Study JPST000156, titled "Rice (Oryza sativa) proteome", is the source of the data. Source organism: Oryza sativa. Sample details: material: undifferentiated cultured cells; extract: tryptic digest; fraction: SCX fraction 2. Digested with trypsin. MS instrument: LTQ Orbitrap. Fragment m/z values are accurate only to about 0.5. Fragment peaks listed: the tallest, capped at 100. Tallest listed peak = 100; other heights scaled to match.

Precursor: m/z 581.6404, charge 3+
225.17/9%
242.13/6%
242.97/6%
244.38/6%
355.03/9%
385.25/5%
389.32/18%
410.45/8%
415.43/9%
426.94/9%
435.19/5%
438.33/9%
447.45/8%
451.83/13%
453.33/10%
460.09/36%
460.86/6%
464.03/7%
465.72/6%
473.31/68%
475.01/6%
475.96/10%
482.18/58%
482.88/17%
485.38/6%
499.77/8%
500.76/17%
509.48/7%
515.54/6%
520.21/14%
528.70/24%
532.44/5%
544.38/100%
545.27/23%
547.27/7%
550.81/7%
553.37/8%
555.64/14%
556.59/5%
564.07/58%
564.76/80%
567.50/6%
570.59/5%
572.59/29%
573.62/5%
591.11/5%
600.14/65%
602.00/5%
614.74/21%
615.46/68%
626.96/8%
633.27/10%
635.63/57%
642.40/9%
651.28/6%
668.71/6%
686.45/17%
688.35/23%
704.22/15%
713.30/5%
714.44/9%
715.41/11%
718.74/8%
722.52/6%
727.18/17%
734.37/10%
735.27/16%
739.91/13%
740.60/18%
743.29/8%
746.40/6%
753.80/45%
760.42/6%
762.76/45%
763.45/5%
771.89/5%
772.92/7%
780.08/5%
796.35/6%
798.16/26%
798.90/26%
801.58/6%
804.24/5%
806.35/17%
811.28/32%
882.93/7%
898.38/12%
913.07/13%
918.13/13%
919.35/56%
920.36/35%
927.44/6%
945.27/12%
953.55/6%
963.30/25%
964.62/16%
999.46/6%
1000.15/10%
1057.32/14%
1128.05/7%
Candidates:
#1 FAVAAPVAADSGAAAPSAAK [very high, 99%]
Modifications: none; Chemical formula: C77H123N21O25; Calculated mass: 1741.8999 Da; Error: -0.3 ppm; Intensity explained: 37%; Cleavages seen: 8 of 19; Neutral mass: 1741.899 Da; Order not fixed by the main ion series: F1-A2, V3-A4, P6-S11, P16-K20
Annotation:
y5	473.31
y6	544.38
y7	615.46
y8	686.45
y15++	642.40
y18++	762.76
b4	389.32
b5	460.09
b11++	500.76
b13++	564.76
b14++	600.14
b15++	635.63
b19++ or y19++	798.90
y6 isotope	545.27